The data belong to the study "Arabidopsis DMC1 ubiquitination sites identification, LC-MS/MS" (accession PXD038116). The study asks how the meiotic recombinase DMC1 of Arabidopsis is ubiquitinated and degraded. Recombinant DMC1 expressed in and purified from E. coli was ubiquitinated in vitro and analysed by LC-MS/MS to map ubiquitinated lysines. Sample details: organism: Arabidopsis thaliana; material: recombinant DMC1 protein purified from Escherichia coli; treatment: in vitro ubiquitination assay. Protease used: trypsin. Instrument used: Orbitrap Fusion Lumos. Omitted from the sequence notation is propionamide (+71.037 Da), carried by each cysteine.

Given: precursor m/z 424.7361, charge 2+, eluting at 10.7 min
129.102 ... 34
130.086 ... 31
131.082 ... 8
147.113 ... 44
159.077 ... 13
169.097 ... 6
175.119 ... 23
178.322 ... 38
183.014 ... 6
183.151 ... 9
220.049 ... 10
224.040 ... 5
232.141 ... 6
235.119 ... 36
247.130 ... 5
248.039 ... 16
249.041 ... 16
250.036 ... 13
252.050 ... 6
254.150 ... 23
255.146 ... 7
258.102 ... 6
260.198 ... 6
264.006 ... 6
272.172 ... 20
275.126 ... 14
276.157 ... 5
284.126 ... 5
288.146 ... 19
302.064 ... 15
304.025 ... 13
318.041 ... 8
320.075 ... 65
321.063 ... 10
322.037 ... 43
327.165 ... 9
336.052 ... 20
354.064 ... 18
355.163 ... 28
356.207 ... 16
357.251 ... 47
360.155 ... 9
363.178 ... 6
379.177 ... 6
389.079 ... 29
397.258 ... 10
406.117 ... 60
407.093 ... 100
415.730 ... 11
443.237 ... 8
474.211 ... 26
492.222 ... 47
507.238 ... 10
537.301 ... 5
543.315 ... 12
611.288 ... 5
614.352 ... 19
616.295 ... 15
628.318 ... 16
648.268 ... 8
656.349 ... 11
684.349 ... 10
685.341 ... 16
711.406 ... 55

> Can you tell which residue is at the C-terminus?
It is lysine (K).

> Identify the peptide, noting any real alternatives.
{"HPAGEPLK": "secure, 99%"}

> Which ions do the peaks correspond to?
{"y1-H2O": 129.102, "y1-NH3": 130.086, "y1": 147.113, "b2": 235.119, "y2": 260.198, "int(GEP)": 284.126, "b3-H2O": 288.146, "int(PAGE)": 355.163, "y7++": 356.207, "y3": 357.251, "b4": 363.178, "p-H2O++": 415.730, "b5-H2O": 474.211, "b5": 492.222, "y5": 543.315, "y6": 614.352, "b7-H2O": 684.349, "y7": 711.406}

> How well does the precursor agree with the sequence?
Compared with the calculated m/z (424.7349), the error amounts to +2.9 ppm.